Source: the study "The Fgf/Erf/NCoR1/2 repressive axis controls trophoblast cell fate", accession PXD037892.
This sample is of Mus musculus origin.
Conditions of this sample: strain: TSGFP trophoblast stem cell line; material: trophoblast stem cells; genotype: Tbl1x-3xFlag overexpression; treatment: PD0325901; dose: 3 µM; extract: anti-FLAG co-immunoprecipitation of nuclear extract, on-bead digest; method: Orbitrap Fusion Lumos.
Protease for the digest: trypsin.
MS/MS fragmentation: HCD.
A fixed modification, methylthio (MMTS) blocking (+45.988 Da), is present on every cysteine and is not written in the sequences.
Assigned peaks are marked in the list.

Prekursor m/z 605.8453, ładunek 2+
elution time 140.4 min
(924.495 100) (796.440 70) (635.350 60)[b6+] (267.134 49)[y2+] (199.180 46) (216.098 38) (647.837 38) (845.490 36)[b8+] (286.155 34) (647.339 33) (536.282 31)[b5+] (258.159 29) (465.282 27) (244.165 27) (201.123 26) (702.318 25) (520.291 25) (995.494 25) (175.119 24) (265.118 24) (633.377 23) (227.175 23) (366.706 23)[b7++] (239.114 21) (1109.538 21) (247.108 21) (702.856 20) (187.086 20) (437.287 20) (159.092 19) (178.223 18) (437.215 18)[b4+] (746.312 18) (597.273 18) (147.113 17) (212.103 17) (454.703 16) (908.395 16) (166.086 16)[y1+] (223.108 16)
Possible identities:
1. AEHVVVPIVTF (0.99)
Monoisotopic mass: 1209.6758 Da
Precursor mass error: +0.2 ppm
Source protein: MORC family CW-type zinc finger protein 3 (Morc3, F7BJB9)
Position in protein: 140-150
Cleavage: one end was not made by the enzyme